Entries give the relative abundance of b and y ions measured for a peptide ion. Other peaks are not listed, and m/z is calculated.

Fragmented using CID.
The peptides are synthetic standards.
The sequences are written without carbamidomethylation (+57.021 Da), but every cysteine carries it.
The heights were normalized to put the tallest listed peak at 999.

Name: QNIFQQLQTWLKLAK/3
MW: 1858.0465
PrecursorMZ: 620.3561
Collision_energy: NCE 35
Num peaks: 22
218.150 10 y2
243.109 30 b2
331.234 40 y3
356.193 20 b3
379.750 20 y6 2+
430.274 60 y7 2+
459.329 40 y4
494.303 90 y8 2+
503.261 20 b4
550.845 80 y9 2+
572.413 60 y5
614.874 20 y10 2+
678.904 250 y11 2+
752.438 999 y12 2+
758.492 80 y6
759.378 40 b6
808.980 340 y13 2+
856.978 50 b14 2+
859.540 130 y7
866.001 50 y14 2+
987.599 80 y8
1100.683 20 y9

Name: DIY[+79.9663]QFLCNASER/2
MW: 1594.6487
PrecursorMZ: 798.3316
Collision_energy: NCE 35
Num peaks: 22
304.162 80 y2
391.194 310 y3
462.231 180 y4
472.148 240 b3
498.732 10 y8 2+
562.761 10 y9 2+
576.274 430 y5
600.207 220 b4
684.276 699 y10 2+
736.304 999 y6
740.818 70 y11 2+
747.275 480 b5
849.388 589 y7
860.359 460 b6
996.457 569 y8
1020.390 200 b7
1124.515 380 y9
1134.433 100 b8
1205.470 350 b9
1292.502 80 b10
1367.545 80 y10
1421.544 90 b11

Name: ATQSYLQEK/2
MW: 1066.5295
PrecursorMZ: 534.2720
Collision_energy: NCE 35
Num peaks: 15
173.092 40 b2
276.155 100 y2
301.151 60 b3
388.183 70 b4
404.214 230 y3
448.230 999 y7 2+
498.753 170 y8 2+
517.298 879 y4
551.246 60 b5
664.330 120 b6
680.361 170 y5
767.393 579 y6
792.389 100 b7
895.452 290 y7
921.431 80 b8

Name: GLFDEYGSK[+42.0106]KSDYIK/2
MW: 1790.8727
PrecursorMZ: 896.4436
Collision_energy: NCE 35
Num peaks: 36
260.197 30 y2
318.181 10 b3
423.260 260 y3
433.208 50 b4
520.240 10 b9 2+
534.290 60 y9 2+
538.287 100 y4
562.251 60 b5
584.288 20 b10 2+
615.822 130 y10 2+
625.319 350 y5
627.804 20 b11 2+
680.343 340 y11 2+
685.317 60 b12 2+
725.314 70 b6
737.857 280 y12 2+
753.414 350 y6
766.849 50 b13 2+
782.336 50 b7
811.391 689 y13 2+
823.391 80 b14 2+
867.933 100 y14 2+
869.368 70 b8
923.520 190 y7
1010.552 270 y8
1039.473 150 b9
1067.573 999 y9
1167.568 80 b10
1230.636 639 y10
1254.600 100 b11
1359.679 140 y11
1369.627 559 b12
1474.706 140 y12
1532.690 250 b13
1621.774 30 y13
1645.774 310 b14

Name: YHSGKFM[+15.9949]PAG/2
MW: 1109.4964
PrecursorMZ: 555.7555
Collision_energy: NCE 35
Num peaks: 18
244.129 110 y3
301.130 649 b2
333.668 20 y6 2+
360.677 20 b6 2+
362.178 30 y7 2+
388.162 60 b3
434.195 20 b7 2+
445.183 10 b4
474.224 100 y9 2+
518.239 330 b9 2+
538.233 999 y5
573.278 80 b5
720.346 10 b6
723.349 100 y7
810.381 609 y8
867.382 140 b7
947.440 20 y9
964.435 20 b8

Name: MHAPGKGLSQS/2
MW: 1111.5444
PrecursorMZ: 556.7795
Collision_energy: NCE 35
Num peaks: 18
234.108 10 y2
269.107 749 b2
321.140 20 y3
340.144 739 b3
422.730 20 y9 2+
437.197 10 b4
440.229 10 b9 2+
491.246 220 y5
494.218 20 b5
504.258 230 b10 2+
619.341 10 y6
622.313 20 b6
676.362 40 y7
773.415 999 y8
792.419 60 b8
844.452 759 y9
879.451 20 b9
981.511 20 y10

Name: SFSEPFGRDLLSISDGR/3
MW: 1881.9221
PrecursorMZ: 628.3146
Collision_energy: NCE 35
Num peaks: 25
217.603 10 y4 2+
232.140 100 y2
235.108 70 b2
317.661 20 y6 2+
322.140 20 b3
347.167 80 y3
374.203 30 y7 2+
434.199 380 y4
451.182 60 b4
512.230 20 b9 2+
547.283 180 y5
548.235 50 b5
568.772 120 b10 2+
594.820 30 y11 2+
634.315 320 y6
668.830 230 b12 2+
716.881 999 y13 2+
725.372 130 b13 2+
747.400 110 y7
768.888 100 b14 2+
781.402 100 y14 2+
824.918 829 y15 2+
826.402 270 b15 2+
1136.537 40 b10
1249.621 20 b11

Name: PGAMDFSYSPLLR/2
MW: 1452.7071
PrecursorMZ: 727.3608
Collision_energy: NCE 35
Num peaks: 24
226.119 90 b3
288.203 130 y2
357.159 80 b4
401.287 30 y3
472.186 480 b5
498.340 320 y4
549.285 10 y9 2+
585.372 370 y5
614.805 30 y10 2+
619.254 110 b6
650.324 30 y11 2+
678.834 40 y12 2+
706.286 150 b7
748.435 390 y6
835.467 769 y7
869.350 80 b8
956.382 80 b9
982.536 999 y8
1097.563 470 y9
1166.519 30 b11
1228.603 160 y10
1279.603 60 b12
1299.640 70 y11
1356.662 70 y12

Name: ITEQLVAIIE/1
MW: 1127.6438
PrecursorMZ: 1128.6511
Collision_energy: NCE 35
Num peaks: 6
472.240 10 b4
585.324 20 b5
684.393 80 b6
755.430 310 b7
868.514 999 b8
981.598 839 b9

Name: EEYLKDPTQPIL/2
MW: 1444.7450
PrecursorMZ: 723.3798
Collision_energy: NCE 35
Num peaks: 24
245.186 17 y2
342.239 356 y3
422.156 51 b3
456.263 51 y8 2+
470.297 34 y4
488.735 51 b8 2+
512.805 34 y9 2+
535.240 135 b4
552.764 51 b9 2+
571.345 51 y5
594.337 119 y10 2+
601.290 135 b10 2+
657.832 999 b11 2+
658.858 542 y11 2+
663.335 85 b5
668.398 119 y6
778.362 85 b6
783.425 203 y7
911.520 237 y8
976.462 51 b8
1024.604 51 y9
1104.521 474 b9
1187.667 135 y10
1201.573 34 b10